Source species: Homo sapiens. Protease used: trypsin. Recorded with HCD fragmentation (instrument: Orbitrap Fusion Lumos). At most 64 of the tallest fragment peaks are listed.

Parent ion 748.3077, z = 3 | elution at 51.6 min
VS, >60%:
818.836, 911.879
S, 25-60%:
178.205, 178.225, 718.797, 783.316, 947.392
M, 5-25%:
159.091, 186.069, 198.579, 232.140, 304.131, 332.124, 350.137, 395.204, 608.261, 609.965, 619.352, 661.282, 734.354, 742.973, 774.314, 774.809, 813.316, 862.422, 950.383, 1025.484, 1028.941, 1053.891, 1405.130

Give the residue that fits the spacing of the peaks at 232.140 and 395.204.
Gap: 163.064 | Match: tyrosine (Y) | Residue mass: 163.063

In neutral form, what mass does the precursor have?
A neutral mass of 2241.901 Da follows from (m/z − 1.00728) × 3.

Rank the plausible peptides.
{"EGYAWAEDK(gg)EHC(cam)EEYGR": "99%"}

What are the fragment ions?
y2 = 232.140; y3 = 395.204; y6 = 813.316; y7 = 950.383; y9(2+) = 661.282; y10(2+) = 718.797; y11(2+) = 783.316; y12(2+) = 818.836; y13(2+) = 911.879; y14(2+) = 947.392; y15(2+) = 1028.941; b3 = 350.137; y11-H2O(2+) = 774.314; y11-NH3(2+) = 774.809; b3-H2O = 332.124; imm. W = 159.091

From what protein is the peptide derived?
RNA-splicing ligase RtcB homolog (RTCB, Q9Y3I0), residues 182 to 198.